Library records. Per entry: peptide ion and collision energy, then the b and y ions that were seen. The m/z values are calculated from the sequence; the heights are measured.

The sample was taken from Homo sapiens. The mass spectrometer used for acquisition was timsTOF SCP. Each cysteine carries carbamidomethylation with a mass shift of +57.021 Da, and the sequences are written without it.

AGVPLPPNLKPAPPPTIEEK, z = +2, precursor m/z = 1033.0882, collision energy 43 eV
228.134 [48] <b3>, 438.271 [100] <b5>, 518.282 [62] <y4>, 535.324 [92] <b6>,
813.435 [41] <y7>, 910.488 [22] <y8>, 1078.578 [22] <y10>, 1155.688 [55] <b12>

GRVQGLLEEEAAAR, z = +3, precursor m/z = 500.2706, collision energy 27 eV
249.643 [53] <b5^2+>, 306.185 [44] <b6^2+>, 317.193 [48] <y3>, 362.727 [29] <b7^2+>,
388.230 [100] <y4>, 427.248 [38] <b8^2+>, 441.257 [43] <b4>, 498.278 [58] <b5>,
517.273 [64] <y5>, 611.362 [95] <b6>, 646.315 [44] <y6>, 724.446 [53] <b7>,
775.358 [34] <y7>, 853.489 [41] <b8>, 888.442 [46] <y8>, 982.532 [23] <b9>

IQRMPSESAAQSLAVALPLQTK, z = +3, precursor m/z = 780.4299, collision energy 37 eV
242.150 [43] <b2>, 265.149 [33] <b4^2+>, 350.224 [37] <y6^2+>, 376.219 [35] <y3>,
398.251 [25] <b3>, 465.229 [38] <b8^2+>, 489.303 [50] <y4>, 500.748 [90] <b9^2+>,
529.292 [43] <b4>, 536.266 [46] <b10^2+>, 586.356 [100] <y5>, 600.296 [46] <b11^2+>,
626.344 [20] <b5>, 634.882 [18] <y12^2+>, 643.812 [45] <b12^2+>, 670.401 [22] <y13^2+>,
699.440 [46] <y6>, 700.354 [45] <b13^2+>, 713.376 [21] <b6>, 735.872 [43] <b14^2+>,
770.477 [45] <y7>, 785.406 [29] <b15^2+>, 842.419 [16] <b7>, 869.545 [44] <y8>,
929.451 [13] <b8>, 940.583 [13] <y9>, 1000.488 [6] <b9>, 1053.667 [35] <y10>,
1071.525 [29] <b10>, 1199.584 [25] <b11>

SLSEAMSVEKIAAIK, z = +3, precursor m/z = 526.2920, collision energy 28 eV
201.123 [62] <b2>, 260.197 [52] <y2>, 331.234 [71] <y3>, 402.271 [65] <y4>,
479.800 [100] <y9^2+>, 545.320 [58] <y10^2+>, 580.839 [50] <y11^2+>, 588.302 [54] <b11^2+>,
643.450 [9] <y6>, 645.360 [53] <y12^2+>, 688.876 [64] <y13^2+>, 772.493 [45] <y7>,
871.561 [43] <y8>, 958.593 [21] <y9>, 1089.634 [17] <y10>

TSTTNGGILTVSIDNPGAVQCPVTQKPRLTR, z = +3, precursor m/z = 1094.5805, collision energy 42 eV
500.307 [53] <y8^2+>, 505.225 [54] <b5>, 598.367 [100] <y10^2+>, 619.268 [49] <b7>,
642.405 [21] <y5>, 678.382 [71] <y11^2+>, 732.352 [46] <b8>, 845.436 [11] <b9>,
904.502 [53] <y16^2+>, 961.523 [40] <y17^2+>, 1119.095 [34] <y20^2+>, 1168.629 [21] <y21^2+>

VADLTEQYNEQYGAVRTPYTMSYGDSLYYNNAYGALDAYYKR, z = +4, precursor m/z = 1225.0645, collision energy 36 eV
286.140 [100] <b3>, 399.224 [58] <b4>, 500.267 [60] <y8^2+>, 500.271 [83] <b5>,
629.314 [49] <b6>, 700.378 [60] <y5>, 757.373 [48] <b7>, 815.405 [11] <y6>,
919.439 [52] <b16^2+>, 920.436 [52] <b8>, 1056.547 [77] <y9>, 1163.521 [40] <b10>

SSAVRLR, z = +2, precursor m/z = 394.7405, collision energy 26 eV
246.108 [79] <b3>, 288.203 [69] <y2>, 444.304 [71] <y3>, 501.278 [69] <b5>,
543.373 [46] <y4>, 614.410 [100] <y5>, 701.442 [20] <y6>

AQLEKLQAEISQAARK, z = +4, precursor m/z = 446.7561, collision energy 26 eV
303.214 [60] <y2>, 313.187 [72] <b3>, 330.693 [58] <y6^2+>, 342.208 [74] <b6^2+>,
374.251 [78] <y3>, 387.235 [63] <y7^2+>, 442.230 [99] <b4>, 445.288 [100] <y4>,
451.756 [34] <y8^2+>, 487.275 [43] <y9^2+>, 562.819 [43] <b10^2+>, 570.325 [32] <b5>,
573.347 [38] <y5>, 606.335 [52] <b11^2+>, 607.846 [58] <y11^2+>, 660.379 [81] <y6>,
671.894 [53] <y12^2+>, 683.409 [28] <b6>, 736.415 [43] <y13^2+>, 773.463 [40] <y7>,
902.505 [46] <y8>, 1011.547 [58] <b9>

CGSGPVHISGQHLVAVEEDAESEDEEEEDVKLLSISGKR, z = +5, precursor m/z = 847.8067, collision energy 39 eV
218.059 [8] <b2>, 224.137 [19] <y4^2+>, 303.214 [14] <y2>, 305.091 [13] <b3>,
324.195 [23] <y6^2+>, 348.150 [22] <b7^2+>, 360.235 [14] <y3>, 380.737 [30] <y7^2+>,
404.692 [22] <b8^2+>, 437.279 [17] <y8^2+>, 447.267 [38] <y4>, 448.208 [19] <b9^2+>,
459.166 [14] <b5>, 501.327 [17] <y9^2+>, 540.748 [20] <b11^2+>, 550.861 [14] <y10^2+>,
558.234 [21] <b6>, 560.352 [34] <y5>, 608.375 [29] <y11^2+>, 609.278 [72] <b12^2+>,
647.383 [100] <y6>, 665.820 [16] <b13^2+>, 672.896 [13] <y12^2+>, 695.293 [20] <b7>,
715.354 [22] <b14^2+>, 737.417 [22] <y13^2+>, 750.872 [73] <b15^2+>, 760.468 [45] <y7>,
800.407 [31] <b16^2+>, 801.938 [65] <y14^2+>, 808.377 [24] <b8>, 864.928 [21] <b17^2+>,
866.460 [28] <y15^2+>, 873.552 [33] <y8>, 895.409 [20] <b9>, 923.973 [79] <y16^2+>,
929.449 [30] <b18^2+>, 952.431 [12] <b10>, 986.963 [42] <b19^2+>, 988.495 [44] <y17^2+>,
1001.647 [15] <y9>, 1022.481 [37] <b20^2+>, 1032.011 [45] <y18^2+>, 1080.489 [23] <b11>,
1087.003 [14] <b21^2+>, 1096.532 [30] <y19^2+>, 1100.715 [14] <y10>, 1130.519 [6] <b22^2+>,
1132.050 [13] <y20^2+>, 1217.548 [10] <b12>, 1318.606 [5] <y23^2+>, 1330.632 [5] <b13>,
1344.785 [3] <y12>, 1429.700 [10] <b14>

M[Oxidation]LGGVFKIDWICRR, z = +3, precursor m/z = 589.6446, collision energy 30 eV
261.127 [21] <b2>, 318.148 [29] <b3>, 331.220 [48] <y2>, 375.170 [23] <b4>,
395.711 [64] <y5^2+>, 474.238 [23] <b5>, 491.251 [15] <y3>, 573.814 [41] <y8^2+>,
604.335 [17] <y4>, 647.348 [39] <y9^2+>, 696.882 [48] <y10^2+>, 725.393 [55] <y11^2+>,
749.401 [25] <b7>, 753.904 [100] <y12^2+>, 790.414 [13] <y5>, 796.907 [34] <b13^2+>,
810.446 [22] <y13^2+>, 862.486 [30] <b8>, 905.441 [17] <y6>, 977.512 [21] <b9>